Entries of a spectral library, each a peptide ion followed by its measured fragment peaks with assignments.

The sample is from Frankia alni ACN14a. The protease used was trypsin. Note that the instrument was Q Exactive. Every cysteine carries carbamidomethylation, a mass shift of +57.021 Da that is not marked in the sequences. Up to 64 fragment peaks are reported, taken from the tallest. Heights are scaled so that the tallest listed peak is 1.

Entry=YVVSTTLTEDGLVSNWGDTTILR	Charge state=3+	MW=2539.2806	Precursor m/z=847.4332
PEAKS
  175.119 0.223 y1
  185.092 0.057
  187.108 0.078 VS internal
  187.144 0.043 TL-CO internal
  197.129 0.042 TL-H2O internal
  202.082 0.056 SN internal
  215.139 0.050 TL internal
  235.144 0.614 a2
  263.139 0.505 b2
  272.125 0.056
  286.139 0.051 DGL internal
  286.176 0.047 VVS internal
  288.203 0.142 y2
  298.177 0.050
  362.208 0.097 b3
  385.212 0.053
  401.286 0.068 y3
  488.232 0.050
  498.218 0.044
  502.340 0.084 y4
  516.234 0.049
  532.273 0.043 b5-H2O
  597.290 0.064
  603.383 0.389 y5
  615.309 0.079
  633.322 0.053 b6-H2O
  718.411 0.202 y6
  728.398 0.055
  746.409 0.058 b7-H2O
  769.343 0.043
  775.431 1.000 y7
  829.438 0.052
  865.449 0.042
  882.445 0.053
  896.914 0.094
  897.405 0.068
  904.430 0.042
  905.405 0.043
  946.448 0.083
  961.510 0.477 y8
  997.527 0.072
  999.509 0.047
  1003.484 0.066
  1017.509 0.044
  1058.526 0.095 y9-NH3
  1067.522 0.045
  1075.553 0.305 y9
  1127.551 0.050
  1130.539 0.045
  1144.576 0.052 y10-H2O
  1145.562 0.231 y10-NH3
  1147.029 0.042
  1148.545 0.099 b11-H2O
  1162.586 0.887 y10
  1166.562 0.167 b11
  1186.573 0.047
  1195.082 0.131
  1195.573 0.258
  1243.627 0.043
  1244.625 0.115 y11-NH3
  1261.651 0.294 y11
  1279.640 0.047 b12
  1431.760 0.055 y13
  1546.790 0.042 y14
Certainty: almost certain, 99%

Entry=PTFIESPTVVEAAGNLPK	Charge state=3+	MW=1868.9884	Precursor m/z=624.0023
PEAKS
  129.103 0.305 y1-H2O
  130.066 0.106
  130.086 0.142 y1-NH3
  136.076 0.263
  141.103 0.143
  147.113 0.286 y1
  157.134 0.104
  159.091 0.264
  169.097 0.159
  169.134 0.132
  171.113 0.245 a2
  171.149 0.109
  175.119 0.319
  181.097 0.181 b2-H2O
  185.165 0.142
  197.128 0.119
  199.108 0.163 b2
  201.123 0.279 TV internal
  213.160 0.187
  215.139 0.132
  226.155 0.202 y2-H2O
  229.117 0.344 VE internal
  239.095 0.110
  243.109 0.138 AGN internal
  244.166 1.000 y2
  268.128 0.115
  268.166 0.109
  346.177 0.290 b3
  357.253 0.131 y3
  374.215 0.132
  414.221 0.109
  427.231 0.120
  428.216 0.172
  431.267 0.138 a4
  459.259 0.188 b4
  463.753 0.114
  477.750 0.221
  527.311 0.126
  528.315 0.604 y5
  538.255 0.120
  556.275 0.100
  560.303 0.212
  564.282 0.109
  570.301 0.203
  588.305 0.336 b5
  599.352 0.563 y6
  601.340 0.112
  656.352 0.148
  657.334 0.251
  670.388 0.853 y7
  673.382 0.109
  675.336 0.477 b6
  739.905 0.100
  750.362 0.101
  781.425 0.160 y8-H2O
  799.431 0.704 y8
  801.450 0.280
  855.425 0.697 b8-H2O
  857.445 0.122
  873.432 0.355 b8
  898.501 0.382 y9
  900.493 0.117
  954.497 0.271 b9-H2O
  972.504 0.322 b9
Certainty: almost certain, 99%

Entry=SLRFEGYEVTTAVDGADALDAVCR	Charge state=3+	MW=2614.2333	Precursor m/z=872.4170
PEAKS
  185.092 0.144
  185.129 0.354 AL internal
  226.119 0.163
  258.089 0.310
  272.169 0.176
  297.156 0.145
  335.150 0.268 y2
  417.246 0.152
  434.217 0.138 y3
  444.167 0.136
  491.735 0.203 b8^2
  505.256 0.609 y4
  536.282 0.411
  541.271 0.237 b9^2
  582.786 0.130 b10-H2O^2
  584.280 0.156
  619.306 0.173
  620.284 0.553 y5
  624.308 0.334
  633.320 0.287 b11-H2O^2
  651.314 0.187
  658.264 0.198
  659.825 0.120
  668.827 0.171 b12-H2O^2
  669.365 0.276
  697.363 0.452
  720.353 0.333
  733.366 0.433 y6
  752.359 0.158
  804.404 0.556 y7
  809.380 0.490
  811.369 0.149
  851.393 0.424
  853.415 0.237 b7
  865.451 0.115
  880.418 0.385
  901.942 0.123
  902.442 0.171
  919.432 0.602 y8
  922.471 0.191
  954.432 0.114
  964.478 0.276
  965.512 0.621
  982.464 0.905 b8
  990.465 0.247 y9
  993.512 0.926
  1009.458 0.200
  1047.491 0.804 y10
  1079.506 0.604
  1081.529 0.585 b9
  1087.032 0.159
  1162.518 1.000 y11
  1164.541 0.312
  1172.091 0.140
  1178.573 0.330
  1182.576 0.165 b10
  1223.595 0.118
  1261.590 0.414 y12
  1283.634 0.121 b11
  1332.624 0.134 y13
  1354.664 0.283 b12
  1364.656 0.203
  1561.788 0.339
  1621.741 0.141
Certainty: almost certain, 99%